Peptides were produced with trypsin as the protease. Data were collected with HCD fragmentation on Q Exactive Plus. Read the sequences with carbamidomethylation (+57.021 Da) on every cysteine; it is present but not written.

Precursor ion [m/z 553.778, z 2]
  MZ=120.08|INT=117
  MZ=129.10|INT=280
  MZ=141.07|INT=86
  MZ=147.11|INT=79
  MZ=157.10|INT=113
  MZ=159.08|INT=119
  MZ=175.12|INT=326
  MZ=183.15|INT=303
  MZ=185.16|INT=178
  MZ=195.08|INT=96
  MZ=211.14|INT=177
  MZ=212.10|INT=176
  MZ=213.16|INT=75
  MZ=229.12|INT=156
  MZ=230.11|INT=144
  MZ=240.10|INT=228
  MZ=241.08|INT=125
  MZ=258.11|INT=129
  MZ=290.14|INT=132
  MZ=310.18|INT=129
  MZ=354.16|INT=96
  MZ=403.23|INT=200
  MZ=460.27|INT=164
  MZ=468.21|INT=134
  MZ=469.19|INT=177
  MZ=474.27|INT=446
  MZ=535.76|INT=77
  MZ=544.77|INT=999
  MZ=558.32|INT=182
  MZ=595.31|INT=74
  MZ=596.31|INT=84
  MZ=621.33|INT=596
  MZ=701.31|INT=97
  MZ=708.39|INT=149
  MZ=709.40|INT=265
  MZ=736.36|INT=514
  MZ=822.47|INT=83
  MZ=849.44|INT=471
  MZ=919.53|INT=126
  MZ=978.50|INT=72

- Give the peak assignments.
  120.08 [immonium F], 175.12 [y1], 229.12 [internal LD], 230.11 [a2], 240.10 [b2-H2O], 241.08 [b2-NH3], 258.11 [b2], 290.14 [y2], 354.16 [b3-NH3], 403.23 [y3], 468.21 [b4-H2O], 469.19 [b4-NH3], 474.27 [y4], 544.77 [precursor-H2O²⁺], 621.33 [y5], 736.36 [y6], 849.44 [y7]

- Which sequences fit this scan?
  QELDFALDR - firm

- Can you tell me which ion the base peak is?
  m/z 544.77 = precursor-H2O²⁺; the whole peptide after loss of water.

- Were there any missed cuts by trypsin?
  Zero missed sites.

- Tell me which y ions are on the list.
  y1, y2, y3, y4, y5, y6 and y7.